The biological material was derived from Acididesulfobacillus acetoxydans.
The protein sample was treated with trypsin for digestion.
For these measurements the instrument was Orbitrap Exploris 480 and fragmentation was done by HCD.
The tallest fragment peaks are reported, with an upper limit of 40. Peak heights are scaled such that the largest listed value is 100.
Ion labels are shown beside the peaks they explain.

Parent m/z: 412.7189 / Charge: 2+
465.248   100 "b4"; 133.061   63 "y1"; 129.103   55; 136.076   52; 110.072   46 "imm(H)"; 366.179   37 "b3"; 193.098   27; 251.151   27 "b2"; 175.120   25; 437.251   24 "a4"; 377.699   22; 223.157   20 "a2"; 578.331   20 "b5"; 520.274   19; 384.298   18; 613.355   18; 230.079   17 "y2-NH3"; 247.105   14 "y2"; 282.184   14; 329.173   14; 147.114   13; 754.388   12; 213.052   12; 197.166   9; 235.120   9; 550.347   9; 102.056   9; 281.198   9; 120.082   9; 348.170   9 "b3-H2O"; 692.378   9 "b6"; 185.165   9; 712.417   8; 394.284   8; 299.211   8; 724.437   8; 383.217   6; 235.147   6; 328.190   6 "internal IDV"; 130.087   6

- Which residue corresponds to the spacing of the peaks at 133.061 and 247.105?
  The difference is 114.044, which corresponds to asparagine (N), residue mass 114.043.

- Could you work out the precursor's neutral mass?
  From (m/z − 1.00728) × 2 we get 823.423 Da.

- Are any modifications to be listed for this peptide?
  The answer is no.

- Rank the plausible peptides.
  HIDVLNN
Posterior probability: 95%

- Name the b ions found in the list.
  b2, b3, b4, b5 and b6.